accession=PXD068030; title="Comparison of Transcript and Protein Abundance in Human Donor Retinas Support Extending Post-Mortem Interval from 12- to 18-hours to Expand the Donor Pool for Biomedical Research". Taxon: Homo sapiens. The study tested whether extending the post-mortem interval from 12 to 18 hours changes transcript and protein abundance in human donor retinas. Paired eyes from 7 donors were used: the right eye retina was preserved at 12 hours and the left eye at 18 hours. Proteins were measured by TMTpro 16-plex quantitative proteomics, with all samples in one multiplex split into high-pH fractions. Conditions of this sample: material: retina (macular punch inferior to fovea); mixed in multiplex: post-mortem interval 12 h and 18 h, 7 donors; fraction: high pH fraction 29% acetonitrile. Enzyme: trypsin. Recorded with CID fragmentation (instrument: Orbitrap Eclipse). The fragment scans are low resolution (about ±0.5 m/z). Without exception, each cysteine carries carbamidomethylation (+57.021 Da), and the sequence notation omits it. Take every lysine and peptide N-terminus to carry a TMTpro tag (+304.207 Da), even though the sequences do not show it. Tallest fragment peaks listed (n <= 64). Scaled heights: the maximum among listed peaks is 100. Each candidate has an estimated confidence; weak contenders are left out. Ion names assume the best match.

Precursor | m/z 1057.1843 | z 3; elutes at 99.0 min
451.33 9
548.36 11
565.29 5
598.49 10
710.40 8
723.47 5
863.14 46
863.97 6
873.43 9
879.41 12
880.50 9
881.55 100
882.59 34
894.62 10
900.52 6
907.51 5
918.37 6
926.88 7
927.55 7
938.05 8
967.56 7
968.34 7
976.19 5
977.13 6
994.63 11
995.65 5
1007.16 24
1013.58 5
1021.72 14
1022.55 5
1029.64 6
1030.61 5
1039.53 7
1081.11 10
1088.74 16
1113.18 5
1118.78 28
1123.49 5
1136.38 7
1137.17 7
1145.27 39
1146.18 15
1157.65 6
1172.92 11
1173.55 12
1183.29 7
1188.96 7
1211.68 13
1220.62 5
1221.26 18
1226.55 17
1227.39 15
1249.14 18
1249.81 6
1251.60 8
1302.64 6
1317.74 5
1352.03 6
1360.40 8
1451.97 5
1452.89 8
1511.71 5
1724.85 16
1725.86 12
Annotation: 451.33 = y1, 598.49 = y2, 723.47 = y9²⁺, 863.14 = b12²⁺, 879.41 = b5, 881.55 = y5, 882.59 = y5 13C, 894.62 = y12²⁺, 926.88 = b13²⁺, 994.63 = y6, 995.65 = y6 13C, 1007.16 = b14²⁺, 1088.74 = b15²⁺ or y15-H2O²⁺, 1123.49 = b7, 1145.27 = b16²⁺, 1157.65 = y7, 1251.60 = b8, 1317.74 = y8, 1511.71 = b10, 1724.85 = b12, 1725.86 = b12 13C
Matches: {"ICDADPFQMENVQCYLPDAFK": 0.99}
Modifications: only the fixed ones; Intensity explained: 50%; Bond coverage: 12 of 20; Source protein: Adhesion G protein-coupled receptor L1 (ADGRL1, O94910); Taxon: Homo sapiens; Measured neutral mass: 3168.531 Da; Order not fixed by the main ion series: I1-D5, P6-F7, N11-V12, P17-A19